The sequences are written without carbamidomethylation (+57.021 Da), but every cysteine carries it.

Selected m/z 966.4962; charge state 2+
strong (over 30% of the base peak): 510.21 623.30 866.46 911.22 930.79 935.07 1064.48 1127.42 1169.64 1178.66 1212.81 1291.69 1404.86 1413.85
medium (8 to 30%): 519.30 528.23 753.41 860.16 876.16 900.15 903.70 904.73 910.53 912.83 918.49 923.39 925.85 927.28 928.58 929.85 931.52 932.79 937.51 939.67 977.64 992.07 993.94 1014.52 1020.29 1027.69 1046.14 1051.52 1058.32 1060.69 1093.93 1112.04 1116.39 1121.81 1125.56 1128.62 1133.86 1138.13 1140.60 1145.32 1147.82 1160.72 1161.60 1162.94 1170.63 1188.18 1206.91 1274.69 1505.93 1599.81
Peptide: (+27.99)-GDILTLLNSTNKDWWK
Certainty: highly likely
Other possibilities: nothing close
Molecular formula: C88H134N22O27
Calculated mass: 1930.9789 Da
Intensity explained: 38%
Backbone bonds with an ion: 9 of 15
Order not shown by the fragments: G1-D2, T10-D13, W15-K16
Explained peaks: y9 (1178.66) | y10 (1291.69) | b5-H2O (510.21) | y8 (1064.48) | b6-H2O (623.30) | b13 (1413.85) | y14++ (866.46) | y11 (1404.86) | y12 (1505.93) | b9-H2O (937.51) | y3 (519.30) | y7 (977.64) | b5 (528.23) | y10-NH3 (1274.69) | y12++ (753.41) | b14 (1599.81)

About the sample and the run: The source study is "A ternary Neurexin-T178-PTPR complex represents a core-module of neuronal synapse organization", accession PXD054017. The study's record names Mus musculus and Rattus norvegicus. The sample: material: brain membrane fraction; treatment: affinity purification with anti-RTN4R; method: Orbitrap Elite, CID top10. The protease here was trypsin. Fragment masses are of low resolution, good to about 0.5 m/z.